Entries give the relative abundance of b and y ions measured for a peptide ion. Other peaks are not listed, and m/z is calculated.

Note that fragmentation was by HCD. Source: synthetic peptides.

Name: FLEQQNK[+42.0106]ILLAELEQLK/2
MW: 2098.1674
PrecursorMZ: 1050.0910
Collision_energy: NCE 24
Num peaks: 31
147.113 7 y1
260.197 10 y2
261.160 19 b2
388.255 15 y3
390.202 13 b3
517.298 23 y4
518.261 14 b4
630.382 25 y5
646.320 15 b5
735.404 3 b12^2+
759.425 47 y6
791.464 5 y13^2+
791.946 6 b13^2+
830.462 87 y7
855.493 28 y14^2+
920.015 15 y15^2+
920.496 21 b15^2+
930.468 29 b7
943.546 64 y8
976.557 2 y16^2+
977.038 7 b16^2+
1043.552 32 b8
1056.630 100 y9
1156.636 23 b9
1169.714 60 y10
1269.720 18 b10
1339.820 22 y11
1453.862 36 y12
1469.800 5 b12
1581.921 17 y13
1709.980 4 y14

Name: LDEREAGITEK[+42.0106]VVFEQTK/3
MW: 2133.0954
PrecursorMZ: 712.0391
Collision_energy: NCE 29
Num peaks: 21
147.113 17 y1
248.160 11 y2
376.219 11 y3
493.251 6 b9^2+
505.262 24 y4
510.790 8 y8^2+
557.772 2 b10^2+
642.825 21 b11^2+
652.330 63 y5
692.359 3 b12^2+
714.342 7 b6
751.398 100 y6
771.363 23 b7
850.467 59 y7
884.447 46 b8
985.495 14 b9
1020.572 20 y8
1114.537 26 b10
1149.615 10 y9
1250.663 5 y10
1284.643 14 b11

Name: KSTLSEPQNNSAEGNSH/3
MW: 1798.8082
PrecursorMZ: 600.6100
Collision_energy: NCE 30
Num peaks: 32
156.077 28 y1
216.134 6 b2
243.109 19 y2
272.112 2 y5^2+
307.630 4 y6^2+
317.182 4 b3
323.674 1 b6^2+
351.146 4 y7^2+
357.152 7 y3
372.200 5 b7^2+
408.168 3 y8^2+
414.173 63 y4
430.266 26 b4
436.230 8 b8^2+
465.189 5 y9^2+
493.251 14 b9^2+
517.298 15 b5
529.218 2 y10^2+
543.216 71 y5
550.273 21 b10^2+
577.745 58 y11^2+
593.789 29 b11^2+
614.253 81 y6
642.266 2 y12^2+
646.341 100 b6
701.285 50 y7
743.393 9 b7
815.328 18 y8
871.452 25 b8
929.371 17 y9
985.495 9 b9
1099.538 2 b10

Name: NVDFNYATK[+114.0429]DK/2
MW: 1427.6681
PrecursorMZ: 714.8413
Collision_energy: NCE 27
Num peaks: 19
147.113 3 y1
214.119 44 b2
262.140 8 y2
329.146 25 b3
476.214 5 b4
504.278 11 y3
550.772 3 y8^2+
590.257 5 b5
605.325 24 y4
608.286 5 y9^2+
657.820 11 y10^2+
676.362 37 y5
753.320 6 b6
824.357 3 b7
839.426 31 y6
953.469 38 y7
1100.537 33 y8
1167.543 2 b9
1215.564 100 y9

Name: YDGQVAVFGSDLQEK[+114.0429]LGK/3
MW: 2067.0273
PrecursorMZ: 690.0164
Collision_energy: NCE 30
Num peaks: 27
147.113 31 y1
204.134 82 y2
279.098 87 b2
317.218 47 y3
336.119 30 b3
464.178 63 b4
559.356 63 y4
563.246 25 b5
566.304 14 y9^2+
594.815 25 y10^2+
634.283 37 b6
668.349 96 y11^2+
688.399 94 y5
717.883 40 y12^2+
733.352 39 b7
753.402 45 y13^2+
802.936 26 y14^2+
816.457 87 y6
895.476 13 y16^2+
929.541 43 y7
1024.473 17 b10
1044.568 33 y8
1131.600 38 y9
1188.622 100 y10
1335.690 70 y11
1434.759 20 y12
1505.796 15 y13

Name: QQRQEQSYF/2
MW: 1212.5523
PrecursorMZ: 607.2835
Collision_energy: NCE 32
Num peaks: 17
166.086 69 y1
257.124 5 b2
329.150 62 y2
335.667 19 b5^2+
399.696 23 b6^2+
413.226 12 b3
416.182 4 y3
443.212 34 b7^2+
524.744 8 b8^2+
541.284 11 b4
544.240 2 y4
670.327 59 b5
798.385 56 b6
885.417 100 b7
957.442 19 y7
1048.481 24 b8
1085.501 4 y8

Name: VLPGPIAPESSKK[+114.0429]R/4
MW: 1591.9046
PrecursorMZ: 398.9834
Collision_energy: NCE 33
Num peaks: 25
175.119 7 y1
213.160 17 b2
310.213 2 b3
315.842 8 y7^3+
316.696 3 y4^2+
360.212 14 y5^2+
367.234 20 b4
409.567 4 y10^3+
417.257 9 y2
424.733 10 y6^2+
460.925 3 y12^3+
464.287 16 b5
473.259 100 y7^2+
508.778 40 y8^2+
545.352 7 y3
565.320 5 y9^2+
577.371 7 b6
613.846 4 y10^2+
632.384 14 y4
642.357 5 y11^2+
719.416 53 y5
848.458 33 y6
945.511 41 y7
1016.548 10 y8
1129.632 2 y9

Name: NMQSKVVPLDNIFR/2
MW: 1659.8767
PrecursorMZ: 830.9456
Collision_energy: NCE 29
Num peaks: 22
175.119 5 y1
246.091 13 b2
322.187 2 y2
374.149 19 b3
461.181 13 b4
549.314 21 y4
589.276 9 b5
600.859 5 y10^2+
644.375 4 y11^2+
664.341 3 y5
688.345 27 b6
708.404 9 y12^2+
773.924 7 y13^2+
777.425 2 y6
787.413 28 b7
874.478 100 y7
973.547 55 y8
1072.615 49 y9
1112.577 4 b10
1200.710 13 y10
1287.742 25 y11
1415.801 5 y12